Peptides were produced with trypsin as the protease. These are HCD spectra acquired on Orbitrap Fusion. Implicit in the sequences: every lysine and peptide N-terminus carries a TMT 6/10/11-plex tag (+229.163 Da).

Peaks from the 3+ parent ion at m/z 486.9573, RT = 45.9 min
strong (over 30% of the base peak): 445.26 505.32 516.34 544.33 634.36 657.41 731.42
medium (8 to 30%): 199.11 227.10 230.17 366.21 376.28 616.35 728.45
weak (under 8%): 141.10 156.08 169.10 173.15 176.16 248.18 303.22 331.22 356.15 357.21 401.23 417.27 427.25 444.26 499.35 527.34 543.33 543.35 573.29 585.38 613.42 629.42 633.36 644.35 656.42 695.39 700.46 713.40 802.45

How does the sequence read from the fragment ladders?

A neutral mass of 1457.850 Da follows from the precursor at m/z 486.9573 with charge 3+.

The y ions, taken from the C-terminus, build up from water plus a proton (19.018):
y1 376.28: +357.26 = K(+229.16)
y2 505.32: +129.04 = E
y3 634.36: +129.04 = E
y4 731.42: +97.06 = P
y5 802.45: +71.03 = A
From the end of the y ladder to the whole peptide (MH+): 656.41 = a gap (residues unknown)

Beginning at a proton (1.007), read the b ions from the N-terminus:
b1 331.22: +330.21 = T with the terminal +229.16
b2 445.26: +114.04 = N
b3 544.33: +99.07 = V
b4 657.41: +113.08 = L/I
b5 728.45: +71.04 = A

Answer: the peptide is TNVLAPEEK, with calculated mass 1457.850 Da. The mass differences alone cannot distinguish L from I.

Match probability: 0.99
Labelled peaks: int AP-CO 141.10 | int AP 169.10 | int PE-CO 199.11 | int PE 227.10 | intact tag 230.17 | a1 303.22 | b1 331.22 | int PEE 356.15 | y4-H2O++ 357.21 | y4++ 366.21 | y1 376.28 | a2 417.27 | b2-H2O 427.25 | b2 445.26 | y2 505.32 | a3 516.34 | b3 544.33 | y3-H2O 616.35 | a4 629.42 | y3 634.36 | b4 657.41 | a5 700.46 | y4-H2O 713.40 | b5 728.45 | y4 731.42 | y5 802.45